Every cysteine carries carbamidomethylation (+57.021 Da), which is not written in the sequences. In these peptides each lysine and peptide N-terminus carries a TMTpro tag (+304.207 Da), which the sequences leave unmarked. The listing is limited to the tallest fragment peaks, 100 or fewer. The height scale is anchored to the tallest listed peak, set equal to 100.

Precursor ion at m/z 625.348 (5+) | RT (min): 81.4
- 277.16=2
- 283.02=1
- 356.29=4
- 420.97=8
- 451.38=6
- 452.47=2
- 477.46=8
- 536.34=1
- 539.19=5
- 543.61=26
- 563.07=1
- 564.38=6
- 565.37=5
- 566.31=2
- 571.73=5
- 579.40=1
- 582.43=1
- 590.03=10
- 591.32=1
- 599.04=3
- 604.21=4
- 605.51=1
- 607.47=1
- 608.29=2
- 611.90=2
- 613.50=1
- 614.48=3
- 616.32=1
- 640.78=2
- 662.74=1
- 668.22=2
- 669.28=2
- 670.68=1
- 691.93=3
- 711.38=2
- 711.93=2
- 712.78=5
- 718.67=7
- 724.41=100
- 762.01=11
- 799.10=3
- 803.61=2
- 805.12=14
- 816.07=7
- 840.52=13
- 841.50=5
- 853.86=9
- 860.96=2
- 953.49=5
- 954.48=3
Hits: {"CVFELPAENAKPHDVEINK": "99%"}
Formula: C121[13C]21H227N29[15N]6O40S
Intensity explained: 58%
Species: Mus musculus
Neutral mass: 3121.704 Da
Order taken from the database: C1-V2, P6-N18
Peak labels: 451.38 y1+, 452.47 y1+ M+1, 477.46 b5++, 564.38 b2+, 724.41 y14+++, 762.01 y15+++, 805.12 y16+++, 840.52 b4+, 841.50 b4+ M+1, 853.86 y17+++ or b17+++, 953.49 b5+, 954.48 b5+ M+1

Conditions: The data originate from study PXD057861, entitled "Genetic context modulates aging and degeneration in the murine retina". The sample was obtained from Mus musculus. Digestion of the proteins employed trypsin. MS instrument: Orbitrap Eclipse | fragmentation: CID. Fragment tolerance: 0.5 m/z.